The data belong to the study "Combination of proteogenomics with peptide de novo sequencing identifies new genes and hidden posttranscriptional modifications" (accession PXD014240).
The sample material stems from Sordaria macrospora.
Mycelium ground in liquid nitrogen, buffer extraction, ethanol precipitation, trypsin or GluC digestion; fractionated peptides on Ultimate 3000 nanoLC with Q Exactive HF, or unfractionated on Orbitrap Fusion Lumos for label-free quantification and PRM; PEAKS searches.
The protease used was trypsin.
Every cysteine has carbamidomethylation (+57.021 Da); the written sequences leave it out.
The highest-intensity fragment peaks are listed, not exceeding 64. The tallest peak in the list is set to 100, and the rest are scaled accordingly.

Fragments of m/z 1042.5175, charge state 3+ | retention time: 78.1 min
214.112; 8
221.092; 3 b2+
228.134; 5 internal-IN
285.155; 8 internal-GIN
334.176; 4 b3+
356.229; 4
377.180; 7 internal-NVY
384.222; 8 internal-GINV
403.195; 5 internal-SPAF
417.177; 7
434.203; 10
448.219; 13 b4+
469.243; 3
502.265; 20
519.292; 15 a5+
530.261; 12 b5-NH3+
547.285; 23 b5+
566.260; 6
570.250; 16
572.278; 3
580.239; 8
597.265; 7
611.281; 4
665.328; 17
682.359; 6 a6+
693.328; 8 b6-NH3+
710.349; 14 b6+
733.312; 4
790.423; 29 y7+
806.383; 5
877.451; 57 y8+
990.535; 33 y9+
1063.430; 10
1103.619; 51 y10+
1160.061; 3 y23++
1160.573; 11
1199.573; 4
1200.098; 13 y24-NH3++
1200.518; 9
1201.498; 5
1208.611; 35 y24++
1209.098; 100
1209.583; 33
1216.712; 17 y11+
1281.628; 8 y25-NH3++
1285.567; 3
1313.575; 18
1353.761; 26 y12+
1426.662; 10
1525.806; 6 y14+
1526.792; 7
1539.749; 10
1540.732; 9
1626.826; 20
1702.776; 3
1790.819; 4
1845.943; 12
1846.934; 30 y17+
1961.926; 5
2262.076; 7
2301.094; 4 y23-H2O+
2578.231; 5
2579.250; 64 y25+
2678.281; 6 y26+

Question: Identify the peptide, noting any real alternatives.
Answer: YGINVYPGGGSVDGYTGDHIIISPAFNVSR, probability 99%